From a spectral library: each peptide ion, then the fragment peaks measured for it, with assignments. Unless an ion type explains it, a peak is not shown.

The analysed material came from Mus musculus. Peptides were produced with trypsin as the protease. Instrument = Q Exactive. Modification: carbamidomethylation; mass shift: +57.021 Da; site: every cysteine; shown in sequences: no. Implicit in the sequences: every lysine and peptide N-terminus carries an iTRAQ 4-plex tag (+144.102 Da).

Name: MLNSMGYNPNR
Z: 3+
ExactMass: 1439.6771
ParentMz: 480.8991
mz_array: [778.371, 720.342, 663.320, 590.309, 572.298, 562.314, 503.277, 500.258, 483.231, 475.282, 389.234, 386.214, 369.188, 368.205, 352.161, 289.162, 276.150, 272.135, 248.154, 212.103, 193.611, 175.119, 158.092, 145.109, 136.076, 112.087, 104.053]
intensity_array: [24, 80, 15, 57, 47, 19, 50, 44, 17, 9, 18, 81, 34, 6, 9, 8, 25, 16, 10, 13, 8, 63, 13, 42, 100, 6, 29]
annotation: ["b6", "y6", "y5", "b4", "b4-H2O", "a4", "b3", "y4", "y4-NH3", "a3", "b2", "y3", "y3-NH3", "y3-H2O", "y6-NH3++", "y2", "b1", "y2-NH3", "a1", "int. NP", "y3++", "y1", "y1-NH3", "whole tag", "imm Y", "imm R-NH3", "imm M"]
Estimated confidence: almost certain

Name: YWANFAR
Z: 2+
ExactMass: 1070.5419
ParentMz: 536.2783
mz_array: [826.400, 764.383, 747.357, 679.332, 651.340, 578.305, 565.289, 561.278, 507.268, 494.251, 490.241, 393.224, 376.197, 372.167, 333.156, 308.172, 280.178, 262.119, 258.123, 246.156, 234.124, 229.129, 186.087, 175.119, 159.092, 158.092, 145.108, 136.076, 120.081, 112.087]
intensity_array: [7, 100, 9, 27, 5, 38, 15, 5, 13, 6, 12, 8, 9, 9, 12, 28, 14, 6, 4, 6, 6, 13, 5, 68, 11, 18, 38, 33, 22, 5]
annotation: ["b5", "y6", "y6-NH3", "b4", "a4", "y5", "b3", "y5-NH3", "y4", "b2", "y4-NH3", "y3", "y3-NH3", "int. WAN", "int. ANF", "b1", "a1", "int. NF", "int. WA", "y2", "int. NF-CO", "y2-NH3", "int. AN", "y1", "imm W", "y1-NH3", "whole tag", "imm Y", "imm F", "imm R-NH3"]
Estimated confidence: almost certain